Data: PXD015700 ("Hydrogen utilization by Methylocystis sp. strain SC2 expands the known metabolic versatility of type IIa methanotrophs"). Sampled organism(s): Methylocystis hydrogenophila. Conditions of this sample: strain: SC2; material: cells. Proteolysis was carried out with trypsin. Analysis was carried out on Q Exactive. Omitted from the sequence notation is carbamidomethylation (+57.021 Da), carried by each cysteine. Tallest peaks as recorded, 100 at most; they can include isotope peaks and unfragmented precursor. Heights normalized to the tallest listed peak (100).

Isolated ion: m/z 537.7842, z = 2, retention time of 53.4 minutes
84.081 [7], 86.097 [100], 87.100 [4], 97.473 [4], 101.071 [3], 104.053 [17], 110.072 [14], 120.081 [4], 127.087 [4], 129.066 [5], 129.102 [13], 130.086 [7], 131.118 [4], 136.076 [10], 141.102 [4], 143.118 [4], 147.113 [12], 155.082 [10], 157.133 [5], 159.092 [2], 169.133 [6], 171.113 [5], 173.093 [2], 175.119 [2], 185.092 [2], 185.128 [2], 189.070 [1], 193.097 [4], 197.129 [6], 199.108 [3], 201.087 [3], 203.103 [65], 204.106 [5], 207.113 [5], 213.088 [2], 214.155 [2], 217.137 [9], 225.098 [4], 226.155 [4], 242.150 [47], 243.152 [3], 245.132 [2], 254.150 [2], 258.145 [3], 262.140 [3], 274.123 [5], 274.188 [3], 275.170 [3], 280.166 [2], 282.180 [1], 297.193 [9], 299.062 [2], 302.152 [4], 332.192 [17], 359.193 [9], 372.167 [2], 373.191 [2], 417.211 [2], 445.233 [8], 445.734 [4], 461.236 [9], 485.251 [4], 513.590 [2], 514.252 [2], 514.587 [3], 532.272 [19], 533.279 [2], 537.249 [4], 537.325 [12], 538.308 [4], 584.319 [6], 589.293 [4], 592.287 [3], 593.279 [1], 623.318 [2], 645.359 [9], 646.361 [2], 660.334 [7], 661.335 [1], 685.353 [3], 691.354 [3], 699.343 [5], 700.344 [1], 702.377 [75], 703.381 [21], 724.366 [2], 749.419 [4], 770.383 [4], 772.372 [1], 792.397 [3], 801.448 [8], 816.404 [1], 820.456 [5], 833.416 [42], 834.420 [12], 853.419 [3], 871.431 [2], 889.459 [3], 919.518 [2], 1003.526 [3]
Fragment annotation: 84.081 imm. K-17 | 86.097 imm. L/I | 87.100 imm. L/I M+1 | 101.071 a2 | 104.053 imm. M | 129.066 b2 | 129.102 y1-18 | 130.086 y1-17 | 143.118 GL-28 internal | 147.113 y1 | 157.133 LA-28 internal | 171.113 GL internal | 173.093 AE-28 internal | 185.128 LA internal | 189.070 MG internal | 201.087 AE internal | 214.155 a3 | 217.137 LM-28 internal | 242.150 b3 | 243.152 b3 M+1 | 245.132 LM internal | 258.145 y2-17 | 275.170 y2 | 302.152 GLM internal | 332.192 y3 | 373.191 b4 | 417.211 y8^2 | 461.236 y4 | 532.272 y5 | 533.279 y5 M+1 | 645.359 y6 | 646.361 y6 M+1 | 685.353 y7-17 | 702.377 y7 | 703.381 y7 M+1 | 833.416 y8 | 834.420 y8 M+1 | 1003.526 y10
Candidate sequences:
1. AGLMGLAEGQK (prob. 99%)
Molecular formula: C45H79N13O15S | Calculated monoisotopic mass: 1073.5539 Da | Precursor mass error: -0.1 ppm | Matched intensity: 61% | Cleavages seen: 10 of 10 | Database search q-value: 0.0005 | Observed mass: 1073.554 Da